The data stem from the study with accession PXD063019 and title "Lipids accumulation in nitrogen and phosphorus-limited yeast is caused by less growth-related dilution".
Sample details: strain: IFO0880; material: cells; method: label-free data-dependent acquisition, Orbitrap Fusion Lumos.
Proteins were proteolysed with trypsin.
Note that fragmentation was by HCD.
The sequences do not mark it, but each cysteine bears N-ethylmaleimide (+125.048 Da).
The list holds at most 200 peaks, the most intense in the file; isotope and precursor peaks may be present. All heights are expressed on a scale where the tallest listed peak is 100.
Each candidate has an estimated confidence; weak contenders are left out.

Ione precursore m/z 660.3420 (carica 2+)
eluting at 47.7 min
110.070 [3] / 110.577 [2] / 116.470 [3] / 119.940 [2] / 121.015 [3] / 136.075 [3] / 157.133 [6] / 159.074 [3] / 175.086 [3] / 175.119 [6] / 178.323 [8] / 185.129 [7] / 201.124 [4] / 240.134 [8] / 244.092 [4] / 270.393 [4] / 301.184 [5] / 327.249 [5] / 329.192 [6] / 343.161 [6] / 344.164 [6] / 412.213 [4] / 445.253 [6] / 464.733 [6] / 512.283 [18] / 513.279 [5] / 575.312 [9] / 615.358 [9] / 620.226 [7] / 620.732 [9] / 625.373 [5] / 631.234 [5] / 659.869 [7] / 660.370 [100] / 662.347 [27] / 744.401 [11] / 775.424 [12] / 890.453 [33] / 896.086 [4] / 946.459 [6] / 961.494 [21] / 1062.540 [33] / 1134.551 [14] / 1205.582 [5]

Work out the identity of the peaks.
y1 +R 175.119
y5 575.312
y6 +S 662.347
y7 +I 775.424
y8 +D 890.453
y9 +A 961.494
y10 +T 1062.540
b2 +GT 159.074
b3-H2O 240.134
b5-H2O 412.213
int TV 201.124

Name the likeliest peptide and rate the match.
GTVTADISGTELR (99%)

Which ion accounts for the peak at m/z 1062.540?
m/z 1062.540 is identified as y10, representing the last 10 residues (TADISGTELR), charge 1+.

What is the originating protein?
Sulfate adenylyltransferase (MET3, A0A061AY81, Rhodotorula toruloides), residues 352 to 364 (not unique: other genes encoding it, 1).

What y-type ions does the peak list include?
y1, y5, y6, y7, y8, y9 and y10.